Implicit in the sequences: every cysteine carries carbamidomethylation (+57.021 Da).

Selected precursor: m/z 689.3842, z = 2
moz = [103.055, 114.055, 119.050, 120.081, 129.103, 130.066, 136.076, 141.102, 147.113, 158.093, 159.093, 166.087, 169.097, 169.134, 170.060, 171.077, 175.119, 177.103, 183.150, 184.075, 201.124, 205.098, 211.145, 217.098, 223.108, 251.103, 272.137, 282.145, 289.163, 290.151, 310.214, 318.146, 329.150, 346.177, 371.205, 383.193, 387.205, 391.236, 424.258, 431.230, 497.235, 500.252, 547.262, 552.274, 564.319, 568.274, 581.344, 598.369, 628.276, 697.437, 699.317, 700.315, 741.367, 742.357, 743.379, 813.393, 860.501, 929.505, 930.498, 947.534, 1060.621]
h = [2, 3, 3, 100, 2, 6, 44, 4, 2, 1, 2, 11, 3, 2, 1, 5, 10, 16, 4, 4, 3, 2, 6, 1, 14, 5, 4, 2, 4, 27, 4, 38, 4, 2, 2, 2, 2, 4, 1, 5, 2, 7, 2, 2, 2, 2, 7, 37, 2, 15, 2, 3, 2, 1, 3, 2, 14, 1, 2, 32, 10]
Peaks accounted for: {"175.12": "y(1) +R", "289.16": "y(2) +N", "598.37": "y(5) +PLV", "697.44": "y(6) +V", "860.50": "y(7) +Y", "947.53": "y(8) +S", "1060.62": "y(9) +L", "114.06": "b(1) +(ac)-A", "171.08": "b(2) +G", "318.15": "b(3) +F", "431.23": "b(4) +L", "158.09": "y(1)-NH3", "272.14": "y(2)-NH3", "371.21": "y(3)-NH3", "581.34": "y(5)-NH3", "500.25": "b(5)-H2O", "290.15": "a(3)", "177.10": "internal-GF-CO", "183.15": "internal-PL-CO", "201.12": "internal-LS", "205.10": "internal-GF", "211.15": "internal-PL", "223.11": "internal-SY-CO", "251.10": "internal-SY", "310.21": "internal-VPL", "424.26": "internal-PLVN", "120.08": "immonium F", "136.08": "immonium Y"}
Candidate peptides:
- (ac)-AGFLSYVPLVNR (90%)
Chemical formula: C65H100N16O17
Matched intensity: 83%
Cleavages seen: 9 of 11
Protein: MGS207 protein (NCU00518, Q7SE55)

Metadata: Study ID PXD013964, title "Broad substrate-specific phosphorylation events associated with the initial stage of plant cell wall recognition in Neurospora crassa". The sample was taken from Neurospora crassa. Sample conditions: strain: FGSC 2489; genotype: wild type; medium: Vogel's salts, pre-grown on 2% sucrose; treatment: D-xylose; dose: 2 mM; time: 2 minute. Digest: trypsin. Instrument of acquisition: Q Exactive.